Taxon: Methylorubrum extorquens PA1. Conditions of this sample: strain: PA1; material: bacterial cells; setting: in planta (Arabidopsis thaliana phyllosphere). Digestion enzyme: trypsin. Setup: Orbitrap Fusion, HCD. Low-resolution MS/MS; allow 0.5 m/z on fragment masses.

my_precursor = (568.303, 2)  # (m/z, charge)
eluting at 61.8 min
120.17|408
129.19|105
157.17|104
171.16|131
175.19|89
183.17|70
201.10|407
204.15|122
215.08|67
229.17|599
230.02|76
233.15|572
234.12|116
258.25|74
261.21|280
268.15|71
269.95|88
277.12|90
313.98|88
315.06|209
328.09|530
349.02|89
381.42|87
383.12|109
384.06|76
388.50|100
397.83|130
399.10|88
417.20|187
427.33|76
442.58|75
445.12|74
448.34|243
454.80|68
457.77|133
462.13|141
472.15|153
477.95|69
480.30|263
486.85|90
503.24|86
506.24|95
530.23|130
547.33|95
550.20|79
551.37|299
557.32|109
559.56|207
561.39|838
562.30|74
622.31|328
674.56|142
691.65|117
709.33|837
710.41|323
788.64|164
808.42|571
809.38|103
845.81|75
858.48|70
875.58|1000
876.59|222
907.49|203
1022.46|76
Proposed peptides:
* LDVVSAAFEGK 0.99
PTMs: none
Calculated monoisotopic mass: 1134.5921 Da
Bond coverage: 8 of 10
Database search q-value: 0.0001
Precursor neutral mass: 1134.591 Da
Peak assignments:
- 709.33: y7
- 229.17: b2
- 808.42: y8
- 328.09: b3
- 120.17: imm F
- 201.10: a2
- 622.31: y6
- 710.41: y7 isotope
- 551.37: y5
- 480.30: y4
- 559.56: precursor-H2O++
- 907.49: y9
- 204.15: y2
- 557.32: a6
- 129.19: y1-H2O
- 809.38: y8 isotope
- 427.33: b4
- 1022.46: y10